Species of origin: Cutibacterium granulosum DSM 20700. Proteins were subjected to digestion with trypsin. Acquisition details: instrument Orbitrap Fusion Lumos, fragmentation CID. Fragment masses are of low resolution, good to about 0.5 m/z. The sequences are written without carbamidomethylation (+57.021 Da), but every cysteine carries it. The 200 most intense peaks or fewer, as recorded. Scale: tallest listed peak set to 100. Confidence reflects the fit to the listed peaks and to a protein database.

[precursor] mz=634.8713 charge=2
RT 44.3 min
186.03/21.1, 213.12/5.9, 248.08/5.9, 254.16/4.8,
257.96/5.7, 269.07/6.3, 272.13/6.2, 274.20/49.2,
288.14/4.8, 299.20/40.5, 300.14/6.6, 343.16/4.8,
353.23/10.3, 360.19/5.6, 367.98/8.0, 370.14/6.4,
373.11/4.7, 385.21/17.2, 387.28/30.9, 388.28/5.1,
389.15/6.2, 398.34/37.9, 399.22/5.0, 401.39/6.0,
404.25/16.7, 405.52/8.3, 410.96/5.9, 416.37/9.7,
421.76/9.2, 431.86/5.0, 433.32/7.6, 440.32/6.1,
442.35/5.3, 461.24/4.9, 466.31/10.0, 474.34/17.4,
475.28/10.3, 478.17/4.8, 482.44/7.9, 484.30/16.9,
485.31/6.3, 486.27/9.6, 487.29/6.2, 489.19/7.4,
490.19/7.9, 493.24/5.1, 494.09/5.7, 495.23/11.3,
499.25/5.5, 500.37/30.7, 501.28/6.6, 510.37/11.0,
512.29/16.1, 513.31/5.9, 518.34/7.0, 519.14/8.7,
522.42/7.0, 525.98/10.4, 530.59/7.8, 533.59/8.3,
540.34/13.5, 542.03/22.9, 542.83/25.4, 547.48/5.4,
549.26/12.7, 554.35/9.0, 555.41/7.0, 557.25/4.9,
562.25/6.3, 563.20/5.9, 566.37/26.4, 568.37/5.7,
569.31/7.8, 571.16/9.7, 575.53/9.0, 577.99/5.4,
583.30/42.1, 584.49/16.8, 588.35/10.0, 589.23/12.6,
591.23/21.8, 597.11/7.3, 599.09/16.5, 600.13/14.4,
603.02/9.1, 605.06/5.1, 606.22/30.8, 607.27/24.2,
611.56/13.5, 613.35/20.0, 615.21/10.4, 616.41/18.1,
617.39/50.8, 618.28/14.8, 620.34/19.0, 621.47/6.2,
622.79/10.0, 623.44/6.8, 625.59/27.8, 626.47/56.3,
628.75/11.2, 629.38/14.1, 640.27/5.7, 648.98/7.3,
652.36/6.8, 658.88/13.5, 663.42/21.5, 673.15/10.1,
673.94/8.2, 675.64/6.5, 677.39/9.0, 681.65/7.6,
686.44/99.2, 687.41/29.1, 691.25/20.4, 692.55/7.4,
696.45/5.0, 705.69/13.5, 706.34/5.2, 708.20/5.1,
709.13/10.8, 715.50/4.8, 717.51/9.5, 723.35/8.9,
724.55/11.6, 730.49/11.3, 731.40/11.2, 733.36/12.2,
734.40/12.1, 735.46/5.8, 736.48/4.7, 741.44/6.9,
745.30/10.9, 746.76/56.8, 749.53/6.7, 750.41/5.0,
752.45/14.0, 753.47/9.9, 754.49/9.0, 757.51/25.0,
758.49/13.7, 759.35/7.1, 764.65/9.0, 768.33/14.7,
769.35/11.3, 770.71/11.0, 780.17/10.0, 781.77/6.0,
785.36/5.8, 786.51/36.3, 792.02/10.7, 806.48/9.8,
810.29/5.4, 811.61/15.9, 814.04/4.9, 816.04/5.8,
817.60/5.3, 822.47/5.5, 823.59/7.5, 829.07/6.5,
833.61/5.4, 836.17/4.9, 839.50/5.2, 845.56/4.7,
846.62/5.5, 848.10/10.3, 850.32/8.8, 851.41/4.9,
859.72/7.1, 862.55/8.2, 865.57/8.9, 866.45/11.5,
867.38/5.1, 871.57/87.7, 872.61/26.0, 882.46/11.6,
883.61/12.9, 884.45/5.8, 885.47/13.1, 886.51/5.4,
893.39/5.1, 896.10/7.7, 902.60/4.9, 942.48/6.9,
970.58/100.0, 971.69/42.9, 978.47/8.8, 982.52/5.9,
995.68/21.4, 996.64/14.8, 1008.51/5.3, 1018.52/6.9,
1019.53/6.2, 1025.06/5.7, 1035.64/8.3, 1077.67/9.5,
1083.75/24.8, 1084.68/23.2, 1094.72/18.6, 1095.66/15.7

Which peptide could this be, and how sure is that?
GQIVNAGEIIVR
Assignment confidence: 0.99

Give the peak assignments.
  186.03 b2
  274.20 y2
  299.20 b3
  387.28 y3
  388.28 y3 13C
  398.34 b4
  399.22 b4 13C
  484.30 a5
  495.23 b5-NH3
  500.37 y4
  501.28 y4 13C
  512.29 b5
  513.31 b5 13C
  583.30 b6
  584.49 b6 13C
  629.38 y5
  640.27 b7
  686.44 y6
  687.41 y6 13C
  757.51 y7
  758.49 y7 13C
  871.57 y8
  872.61 y8 13C
  882.46 b9
  970.58 y9
  971.69 y9 13C
  1083.75 y10
  1094.72 b11
  1095.66 b11 13C

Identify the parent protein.
Large ribosomal subunit protein bL27 (rpmA, U1GCA8), residues 28 to 39.